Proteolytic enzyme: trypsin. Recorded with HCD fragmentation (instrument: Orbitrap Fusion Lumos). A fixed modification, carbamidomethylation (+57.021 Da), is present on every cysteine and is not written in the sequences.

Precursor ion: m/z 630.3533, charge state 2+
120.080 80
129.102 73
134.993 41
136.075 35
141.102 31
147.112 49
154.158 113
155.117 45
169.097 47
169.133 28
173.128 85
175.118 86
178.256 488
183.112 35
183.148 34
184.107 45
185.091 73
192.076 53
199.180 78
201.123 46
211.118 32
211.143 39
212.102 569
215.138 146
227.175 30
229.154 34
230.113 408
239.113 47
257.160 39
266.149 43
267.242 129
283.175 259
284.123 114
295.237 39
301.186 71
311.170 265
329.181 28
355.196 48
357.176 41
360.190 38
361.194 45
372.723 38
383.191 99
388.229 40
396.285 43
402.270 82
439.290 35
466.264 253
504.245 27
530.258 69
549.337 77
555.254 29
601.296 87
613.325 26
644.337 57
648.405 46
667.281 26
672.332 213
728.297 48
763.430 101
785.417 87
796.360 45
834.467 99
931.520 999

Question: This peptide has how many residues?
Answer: Peptide length = 13 residues.

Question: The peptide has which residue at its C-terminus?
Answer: K (lysine).

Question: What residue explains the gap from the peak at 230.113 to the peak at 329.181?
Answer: The residue mass of valine (V) is 99.068, which matches the gap of 99.068.

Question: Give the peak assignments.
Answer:
ion	m/z
y1 +K	147.11
y4 +AAI	402.27
y5 +F	549.34
y6 +V	648.41
y7 +D	763.43
y8 +A	834.47
y9 +P	931.52
y9^2	466.26
b3 +GAT	230.11
b4 +V	329.18
y1-H2O	129.10
b3-H2O	212.10
b4-H2O	311.17
a4	301.19
int PA-CO	141.10
int PA	169.10
int TV-CO	173.13
int TV-H2O	183.11
int TV	201.12
int PAD	284.12
int VPAD	383.19
int PADVF	530.26
int PADVFA	601.30
Imm-F	120.08

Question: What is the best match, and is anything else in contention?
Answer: GATVPADVFAAIK (prob. 99%)